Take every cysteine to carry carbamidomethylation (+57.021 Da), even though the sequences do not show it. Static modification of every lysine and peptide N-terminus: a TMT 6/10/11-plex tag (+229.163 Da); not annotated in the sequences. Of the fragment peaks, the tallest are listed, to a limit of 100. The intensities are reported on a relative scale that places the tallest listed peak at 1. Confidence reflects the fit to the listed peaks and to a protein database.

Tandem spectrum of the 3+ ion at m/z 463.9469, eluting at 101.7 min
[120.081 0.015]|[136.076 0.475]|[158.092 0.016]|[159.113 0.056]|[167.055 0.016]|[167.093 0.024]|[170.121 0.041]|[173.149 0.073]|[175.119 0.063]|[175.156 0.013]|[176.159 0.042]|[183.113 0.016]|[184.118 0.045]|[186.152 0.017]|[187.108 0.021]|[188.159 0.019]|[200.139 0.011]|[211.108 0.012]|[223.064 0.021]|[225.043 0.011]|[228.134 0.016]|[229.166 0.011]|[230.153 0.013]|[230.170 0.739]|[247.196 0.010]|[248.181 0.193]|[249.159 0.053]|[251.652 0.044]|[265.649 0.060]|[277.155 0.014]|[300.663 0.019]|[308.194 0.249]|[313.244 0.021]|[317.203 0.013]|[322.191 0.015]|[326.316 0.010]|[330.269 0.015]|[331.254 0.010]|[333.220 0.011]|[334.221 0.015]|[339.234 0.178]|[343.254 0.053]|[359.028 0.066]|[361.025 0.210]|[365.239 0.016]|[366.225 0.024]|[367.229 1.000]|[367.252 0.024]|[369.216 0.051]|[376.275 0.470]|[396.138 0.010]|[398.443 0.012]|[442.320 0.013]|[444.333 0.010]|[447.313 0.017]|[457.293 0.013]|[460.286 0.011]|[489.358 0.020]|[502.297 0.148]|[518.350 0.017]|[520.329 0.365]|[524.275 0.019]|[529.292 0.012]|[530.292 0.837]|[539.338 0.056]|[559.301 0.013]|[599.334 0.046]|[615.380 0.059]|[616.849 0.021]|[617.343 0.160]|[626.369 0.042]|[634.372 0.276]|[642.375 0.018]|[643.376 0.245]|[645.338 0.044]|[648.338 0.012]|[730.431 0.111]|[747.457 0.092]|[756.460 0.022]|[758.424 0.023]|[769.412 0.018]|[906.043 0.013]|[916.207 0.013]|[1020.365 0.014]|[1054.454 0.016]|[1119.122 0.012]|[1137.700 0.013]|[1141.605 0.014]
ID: HYILNGSK
Posterior probability: 99%
Competing matches: none
Modified residues: only the fixed ones; Elemental formula: C58[13C]8H106N14[15N]2O16; Theoretical neutral mass: 1388.8182 Da; Mass error: +0.5 ppm; Neutral mass: 1388.819 Da
Annotated peaks:
m/z 136.076: imm(Y)
m/z 184.118: b1(2+)
m/z 200.139: int. LN-CO
m/z 228.134: int. LN
m/z 230.170: intact tag
m/z 249.159: int. YI-CO
m/z 265.649: b2(2+)
m/z 277.155: int. YI
m/z 322.191: b3(2+)
m/z 339.234: a1
m/z 367.229: b1
m/z 376.275: y1
m/z 502.297: a2
m/z 520.329: y3
m/z 530.292: b2
m/z 615.380: a3
m/z 617.343: y4-NH3
m/z 634.372: y4
m/z 643.376: b3
m/z 730.431: y5-NH3
m/z 747.457: y5
m/z 756.460: b4

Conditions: The sample comes from Homo sapiens. Recorded for this sample: material: lung tissue; clinical group: never-smoker lung adenocarcinoma without EGFR or ALK alteration; extract: tryptic peptides, high-pH reversed-phase fraction, global proteome; fraction: 21. Digested with trypsin. Peptides were fragmented with HCD and the spectra were recorded on Q Exactive.